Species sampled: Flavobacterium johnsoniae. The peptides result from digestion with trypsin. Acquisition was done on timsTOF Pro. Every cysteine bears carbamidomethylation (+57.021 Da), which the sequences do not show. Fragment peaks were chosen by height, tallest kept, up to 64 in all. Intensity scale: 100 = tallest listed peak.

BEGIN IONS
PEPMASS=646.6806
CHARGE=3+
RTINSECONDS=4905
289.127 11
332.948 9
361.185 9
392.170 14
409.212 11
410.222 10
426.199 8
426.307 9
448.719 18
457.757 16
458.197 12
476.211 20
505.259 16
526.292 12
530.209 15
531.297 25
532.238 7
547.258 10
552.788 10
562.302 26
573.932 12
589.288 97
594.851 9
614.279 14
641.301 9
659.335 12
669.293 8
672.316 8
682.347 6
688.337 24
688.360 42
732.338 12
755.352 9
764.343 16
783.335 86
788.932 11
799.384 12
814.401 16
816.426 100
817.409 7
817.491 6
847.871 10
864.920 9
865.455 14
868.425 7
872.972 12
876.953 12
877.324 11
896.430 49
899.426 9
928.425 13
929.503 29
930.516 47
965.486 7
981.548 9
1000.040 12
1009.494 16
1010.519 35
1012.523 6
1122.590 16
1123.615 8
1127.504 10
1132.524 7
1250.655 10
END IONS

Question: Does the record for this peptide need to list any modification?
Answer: The answer is no.

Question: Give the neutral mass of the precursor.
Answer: 1937.020 Da = 3 × (m/z − 1.00728).

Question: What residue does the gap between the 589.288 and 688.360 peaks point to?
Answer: Spacing 99.072 -> valine (V), residue mass 99.068.

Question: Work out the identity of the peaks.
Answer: 361.185 is y3 | 392.170 is b7++ | 448.719 is b8++ | 458.197 is y4-H2O | 476.211 is y4 | 505.259 is b9++ | 552.788 is b10-H2O++ | 589.288 is y5 | 641.301 is a6 | 669.293 is b6 | 688.360 is y6 | 783.335 is b7 | 799.384 is y7-NH3 | 816.426 is y7 | 865.455 is y15++ | 868.425 is a8 | 896.430 is b8 | 929.503 is y8 | 1009.494 is b9 | 1122.590 is b10 | 1250.655 is b11

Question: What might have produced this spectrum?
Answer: AHPDTFNILLQVLDEGR - 0.90

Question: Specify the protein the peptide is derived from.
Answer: Chaperone protein ClpB (clpB, A0A1J7CHJ3), residues 680 to 696.